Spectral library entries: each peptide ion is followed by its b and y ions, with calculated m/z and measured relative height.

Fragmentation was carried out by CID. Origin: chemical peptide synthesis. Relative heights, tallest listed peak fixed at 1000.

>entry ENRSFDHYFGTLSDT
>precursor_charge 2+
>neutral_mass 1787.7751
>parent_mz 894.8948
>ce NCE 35
mass:400.19 | intensity:20 | ann:b3
mass:435.21 | intensity:40 | ann:y4
mass:443.69 | intensity:10 | ann:b7++
mass:487.23 | intensity:10 | ann:b4
mass:525.23 | intensity:60 | ann:b8++
mass:536.26 | intensity:20 | ann:y5
mass:593.28 | intensity:40 | ann:y6
mass:598.76 | intensity:40 | ann:b9++
mass:627.27 | intensity:60 | ann:b10++
mass:634.29 | intensity:50 | ann:b5
mass:651.79 | intensity:30 | ann:y11++
mass:677.79 | intensity:170 | ann:b11++
mass:734.34 | intensity:210 | ann:b12++
mass:740.35 | intensity:160 | ann:y7
mass:749.32 | intensity:330 | ann:b6
mass:773.35 | intensity:30 | ann:y13++
mass:777.85 | intensity:170 | ann:b13++
mass:830.37 | intensity:150 | ann:y14++
mass:835.37 | intensity:1000 | ann:b14++
mass:886.38 | intensity:440 | ann:b7
mass:903.41 | intensity:50 | ann:y8
mass:1040.47 | intensity:160 | ann:y9
mass:1049.44 | intensity:280 | ann:b8
mass:1155.50 | intensity:40 | ann:y10
mass:1196.51 | intensity:240 | ann:b9
mass:1253.53 | intensity:40 | ann:b10
mass:1354.58 | intensity:30 | ann:b11
mass:1389.60 | intensity:20 | ann:y12
END

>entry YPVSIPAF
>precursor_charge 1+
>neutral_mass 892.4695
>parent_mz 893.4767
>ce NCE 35
mass:261.12 | intensity:21 | ann:b2
mass:334.18 | intensity:211 | ann:y3
mass:360.19 | intensity:105 | ann:b3
mass:447.22 | intensity:116 | ann:b4
mass:534.29 | intensity:21 | ann:y5
mass:560.31 | intensity:1000 | ann:b5
mass:657.36 | intensity:11 | ann:b6
mass:728.40 | intensity:126 | ann:b7
mass:730.41 | intensity:21 | ann:y7
END

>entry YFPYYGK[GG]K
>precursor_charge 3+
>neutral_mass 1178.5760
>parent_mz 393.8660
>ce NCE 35
mass:311.14 | intensity:140 | ann:b2
mass:435.23 | intensity:1000 | ann:y6++
mass:446.27 | intensity:20 | ann:y3
mass:508.76 | intensity:20 | ann:y7++
mass:571.26 | intensity:10 | ann:b4
mass:609.34 | intensity:10 | ann:y4
END

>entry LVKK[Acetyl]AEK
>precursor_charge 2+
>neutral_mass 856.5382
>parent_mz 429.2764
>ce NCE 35
mass:147.11 | intensity:60 | ann:y1
mass:213.16 | intensity:400 | ann:b2
mass:323.20 | intensity:70 | ann:y5++
mass:347.19 | intensity:60 | ann:y3
mass:372.73 | intensity:20 | ann:y6++
mass:517.30 | intensity:20 | ann:y4
mass:645.39 | intensity:1000 | ann:y5
mass:711.44 | intensity:120 | ann:b6
END